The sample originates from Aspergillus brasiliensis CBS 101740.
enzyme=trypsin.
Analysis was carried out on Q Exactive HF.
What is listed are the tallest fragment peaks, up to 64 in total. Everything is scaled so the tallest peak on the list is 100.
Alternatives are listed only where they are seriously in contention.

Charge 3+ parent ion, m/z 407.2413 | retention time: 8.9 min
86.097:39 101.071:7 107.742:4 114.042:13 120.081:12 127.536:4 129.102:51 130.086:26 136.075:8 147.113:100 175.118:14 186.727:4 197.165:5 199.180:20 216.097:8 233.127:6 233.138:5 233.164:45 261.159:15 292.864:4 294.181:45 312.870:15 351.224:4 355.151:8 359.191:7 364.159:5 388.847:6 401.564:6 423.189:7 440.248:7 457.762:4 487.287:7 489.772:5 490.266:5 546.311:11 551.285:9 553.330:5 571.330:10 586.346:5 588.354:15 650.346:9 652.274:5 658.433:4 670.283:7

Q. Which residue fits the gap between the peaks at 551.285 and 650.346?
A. Subtraction gives 99.061, which matches the residue mass of valine (V) (99.068).

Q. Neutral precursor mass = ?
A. From (m/z − 1.00728) × 3 we get 1218.702 Da.

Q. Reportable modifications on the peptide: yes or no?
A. Yes, modified as follows: oxidation on M8.

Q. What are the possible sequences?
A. KLSQLVKM(+15.99)EK (0.99)

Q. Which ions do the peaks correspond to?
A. 86.097 is immonium L/I | 101.071 is immonium Q | 129.102 is y1-18 | 130.086 is y1-17 | 147.113 is y1 | 359.191 is y3-64 | 401.564 is parent-17(3+) | 423.189 is y3 | 440.248 is b4-17 | 487.287 is y4-64 | 489.772 is y8(2+) | 546.311 is y9(2+) | 551.285 is y4 | 553.330 is b5-17 | 650.346 is y5